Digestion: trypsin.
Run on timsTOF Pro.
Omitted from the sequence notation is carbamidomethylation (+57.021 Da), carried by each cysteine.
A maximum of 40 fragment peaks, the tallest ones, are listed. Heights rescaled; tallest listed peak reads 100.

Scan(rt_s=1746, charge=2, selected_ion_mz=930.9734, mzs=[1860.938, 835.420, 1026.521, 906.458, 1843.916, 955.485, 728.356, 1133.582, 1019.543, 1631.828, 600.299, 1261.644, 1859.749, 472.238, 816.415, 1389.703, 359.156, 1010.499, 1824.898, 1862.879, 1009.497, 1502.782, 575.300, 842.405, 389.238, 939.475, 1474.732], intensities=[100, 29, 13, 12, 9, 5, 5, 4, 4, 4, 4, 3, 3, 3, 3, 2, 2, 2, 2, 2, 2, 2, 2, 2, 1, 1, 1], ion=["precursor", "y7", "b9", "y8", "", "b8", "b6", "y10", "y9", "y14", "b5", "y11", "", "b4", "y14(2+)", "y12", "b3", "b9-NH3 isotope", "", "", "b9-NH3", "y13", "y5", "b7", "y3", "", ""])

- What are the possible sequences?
  TQELQQNLAPYGEELK [0.99]

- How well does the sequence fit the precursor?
  The calculated m/z is 930.9705, so the error is +3.1 ppm.

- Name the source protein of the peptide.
  Apolipoprotein A-IV (LOC110520383, A0A8C7PIE9, Oncorhynchus mykiss), residues 215 to 230; the same sequence is also encoded elsewhere (other genes: 1).

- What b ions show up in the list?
  b3, b4, b5, b6, b7, b8 and b9.